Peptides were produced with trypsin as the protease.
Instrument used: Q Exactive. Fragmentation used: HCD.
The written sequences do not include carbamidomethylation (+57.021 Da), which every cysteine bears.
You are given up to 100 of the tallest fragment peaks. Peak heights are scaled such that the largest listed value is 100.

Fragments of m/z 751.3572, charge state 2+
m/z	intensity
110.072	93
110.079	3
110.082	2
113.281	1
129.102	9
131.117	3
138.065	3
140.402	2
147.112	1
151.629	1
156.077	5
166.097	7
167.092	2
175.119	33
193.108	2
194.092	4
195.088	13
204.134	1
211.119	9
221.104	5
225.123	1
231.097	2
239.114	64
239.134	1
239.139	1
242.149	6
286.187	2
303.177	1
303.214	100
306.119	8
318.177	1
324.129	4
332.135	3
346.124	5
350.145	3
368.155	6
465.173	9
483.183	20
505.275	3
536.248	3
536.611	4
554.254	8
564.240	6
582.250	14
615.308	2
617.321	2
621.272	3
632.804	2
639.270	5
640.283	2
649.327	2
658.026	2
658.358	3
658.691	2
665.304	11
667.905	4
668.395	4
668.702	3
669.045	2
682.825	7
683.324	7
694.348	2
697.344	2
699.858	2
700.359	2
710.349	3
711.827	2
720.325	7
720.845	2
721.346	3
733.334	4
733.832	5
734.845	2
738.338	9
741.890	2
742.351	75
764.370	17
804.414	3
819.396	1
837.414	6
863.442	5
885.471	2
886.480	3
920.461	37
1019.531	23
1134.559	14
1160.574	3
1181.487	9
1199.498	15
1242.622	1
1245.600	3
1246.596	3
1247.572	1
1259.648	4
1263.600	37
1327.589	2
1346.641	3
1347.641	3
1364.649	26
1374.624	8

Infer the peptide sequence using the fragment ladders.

Precursor m/z 751.3572 at 2+ works out to 1500.700 Da neutral mass.

For the y series, read from the C-terminus and start from water plus a proton (19.018):
y1 175.119: +156.101 = R
y2 303.214: +128.095 = K
y4 505.275: +202.061 = perhaps A + M, or D + S (order unknown)
y5 665.304: +160.029 = C(+57.02)
y6 764.370: +99.066 = V
y7 863.442: +99.072 = V
y8 920.461: +57.019 = G
y9 1019.531: +99.070 = V
y10 1134.559: +115.028 = D
y11 1263.600: +129.041 = E
y12 1364.649: +101.049 = T
Remaining mass between the last y ion and MH+: 137.06 = H

From a start of one proton (1.007), the b ions read from the N-terminal end:
b2 239.114: +238.107 = perhaps H + T (order unknown)
b3 368.155: +129.041 = E
b4 483.183: +115.028 = D
b5 582.250: +99.067 = V
b6 639.270: +57.020 = G
b7 738.338: +99.068 = V
b8 837.414: +99.076 = V
b ion 1199.498: +362.084 = a gap, not read here
b ion 1327.589: +128.091 = K
Interval from the last b ion to the full peptide (MH+ less H2O): 156.11 = R

Together the steps give HTEDVGVVC[gap 202.061]KR, with each open stretch written as its mass.

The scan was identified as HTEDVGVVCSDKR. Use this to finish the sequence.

Gap 202.061 -> SD (202.059)
Calculated mass 1500.699 Da; observed 1500.700 Da.

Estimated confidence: 0.99
Peaks accounted for: 175.119 [y(1)]; 303.214 [y(2)]; 505.275 [y(4)]; 665.304 [y(5)]; 764.370 [y(6)]; 863.442 [y(7)]; 920.461 [y(8)]; 1019.531 [y(9)]; 1134.559 [y(10)]; 1263.600 [y(11)]; 1364.649 [y(12)]; 682.825 [y(12)^2+]; 239.114 [b(2)]; 368.155 [b(3)]; 483.183 [b(4)]; 582.250 [b(5)]; 639.270 [b(6)]; 738.338 [b(7)]; 837.414 [b(8)]; 1199.498 [b(11)]; 1327.589 [b(12)]; 286.187 [y(2)-NH3]; 1245.600 [y(11)-H2O]; 1346.641 [y(12)-H2O]; 221.104 [b(2)-H2O]; 350.145 [b(3)-H2O]; 465.173 [b(4)-H2O]; 564.240 [b(5)-H2O]; 720.325 [b(7)-H2O]; 819.396 [b(8)-H2O]; 1181.487 [b(11)-H2O]; 211.119 [a(2)]; 554.254 [a(5)]; 710.349 [a(7)]; 742.351 [p-H2O^2+]; 231.097 [internal-TE]; 346.124 [internal-TED]; 110.072 [Imm-H]; 683.324 [y(12)^2+ isotope]; 1246.596 [y(11)-H2O isotope]; 1347.641 [y(12)-H2O isotope]